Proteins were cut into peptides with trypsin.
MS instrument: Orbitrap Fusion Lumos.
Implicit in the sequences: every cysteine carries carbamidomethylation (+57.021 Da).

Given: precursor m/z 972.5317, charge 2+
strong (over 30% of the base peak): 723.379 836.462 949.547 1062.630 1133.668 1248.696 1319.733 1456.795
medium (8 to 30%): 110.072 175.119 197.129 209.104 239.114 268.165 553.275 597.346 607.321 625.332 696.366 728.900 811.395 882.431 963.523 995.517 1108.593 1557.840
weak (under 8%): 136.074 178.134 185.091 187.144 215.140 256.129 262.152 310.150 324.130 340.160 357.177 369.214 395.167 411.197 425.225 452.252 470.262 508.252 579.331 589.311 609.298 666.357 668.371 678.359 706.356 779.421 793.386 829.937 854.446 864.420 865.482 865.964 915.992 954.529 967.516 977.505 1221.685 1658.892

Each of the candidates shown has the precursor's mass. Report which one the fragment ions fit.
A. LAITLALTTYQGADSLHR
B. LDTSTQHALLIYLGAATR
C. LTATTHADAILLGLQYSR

Candidate C.

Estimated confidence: 99%
Identified fragments:
Imm-H	110.072
Imm-Y	136.074
y1	175.119
a2	187.144
b2-18	197.129
internal HA	209.104
b2	215.140
internal TH	239.114
y2	262.152
b3-18	268.165
internal THA	310.150
internal HAD	324.130
internal TTH	340.160
b4-18	369.214
internal HADA	395.167
internal ATTH	411.197
b5-18	470.262
y4	553.275
b6-18	607.321
b6	625.332
y5	666.357
a7	668.371
b7-18	678.359
b7	696.366
y6-17	706.356
y6	723.379
y13^2	728.900
y14^2	779.421
b8-18	793.386
b8	811.395
y7	836.462
b9-18	864.420
b9	882.431
y17^2	915.992
y8	949.547
precursor-18^2	963.523
a10	967.516
b10-18	977.505
b10	995.517
y9	1062.630
b11	1108.593
y10	1133.668
b12	1221.685
y11	1248.696
y12	1319.733
y13	1456.795
y14	1557.840
y15	1658.892